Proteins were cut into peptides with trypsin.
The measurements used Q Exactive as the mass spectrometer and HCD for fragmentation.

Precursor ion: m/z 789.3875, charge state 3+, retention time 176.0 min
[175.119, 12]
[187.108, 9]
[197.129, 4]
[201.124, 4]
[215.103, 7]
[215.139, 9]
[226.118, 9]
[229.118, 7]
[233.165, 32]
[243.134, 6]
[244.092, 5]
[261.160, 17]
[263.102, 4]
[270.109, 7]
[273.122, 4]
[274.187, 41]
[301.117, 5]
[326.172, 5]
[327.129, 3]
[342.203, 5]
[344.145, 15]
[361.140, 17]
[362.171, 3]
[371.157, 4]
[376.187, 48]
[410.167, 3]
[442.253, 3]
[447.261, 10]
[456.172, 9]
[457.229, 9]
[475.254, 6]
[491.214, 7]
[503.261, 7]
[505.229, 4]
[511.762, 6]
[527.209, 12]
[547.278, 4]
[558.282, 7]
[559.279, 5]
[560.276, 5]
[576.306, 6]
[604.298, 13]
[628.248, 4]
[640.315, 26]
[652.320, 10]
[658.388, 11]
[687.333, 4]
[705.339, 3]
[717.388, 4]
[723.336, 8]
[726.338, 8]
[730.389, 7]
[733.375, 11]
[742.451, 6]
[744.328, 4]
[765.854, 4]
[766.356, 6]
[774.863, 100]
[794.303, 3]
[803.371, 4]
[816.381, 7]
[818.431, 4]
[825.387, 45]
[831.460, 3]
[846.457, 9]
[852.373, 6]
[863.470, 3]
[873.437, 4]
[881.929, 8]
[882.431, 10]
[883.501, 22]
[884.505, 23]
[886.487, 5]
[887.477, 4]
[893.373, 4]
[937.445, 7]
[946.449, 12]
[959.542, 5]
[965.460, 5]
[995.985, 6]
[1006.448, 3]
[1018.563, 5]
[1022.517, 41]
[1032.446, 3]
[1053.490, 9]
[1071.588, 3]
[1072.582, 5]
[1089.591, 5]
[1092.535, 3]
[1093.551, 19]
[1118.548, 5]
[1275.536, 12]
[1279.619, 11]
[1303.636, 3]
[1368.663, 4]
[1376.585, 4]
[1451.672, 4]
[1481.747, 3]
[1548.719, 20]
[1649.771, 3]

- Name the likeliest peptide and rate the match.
  LFDVEITPGDGEAPVWHNDVR
Certainty: 99%
Other possibilities: -

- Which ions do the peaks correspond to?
  175.119 [y1], 274.187 [y2], 503.261 [y4], 640.315 [y5], 1022.517 [y8], 511.762 [y8(2+)], 1093.551 [y9], 547.278 [y9(2+)], 1279.619 [y11], 1451.672 [y13], 726.338 [y13(2+)], 1548.719 [y14], 774.863 [y14(2+)], 1649.771 [y15], 825.387 [y15(2+)], 881.929 [y16(2+)], 946.449 [y17(2+)], 995.985 [y18(2+)], 1053.490 [y19(2+)], 261.160 [b2], 376.187 [b3], 475.254 [b4], 604.298 [b5], 717.388 [b6], 818.431 [b7], 765.854 [y14-H2O(2+)], 766.356 [y14-NH3(2+)], 816.381 [y15-H2O(2+)], 937.445 [y17-H2O(2+)], 233.165 [a2], 447.261 [a4], 576.306 [a5], 187.108 [internal DV-CO], 197.129 [internal PV], 201.124 [internal VE-CO], 215.103 [internal DV], 215.139 [internal IT], 229.118 [internal VE], 243.134 [internal EI], 263.102 [internal FD], 270.109 [internal PGD], 327.129 [internal PGDG], 342.203 [internal VEI], 344.145 [internal DVE], 362.171 [internal FDV], 371.157 [internal TPGD], 456.172 [internal PGDGE], 457.229 [internal DVEI], 491.214 [internal FDVE], 527.209 [internal PGDGEA], 882.431 [y16(2+) isotope]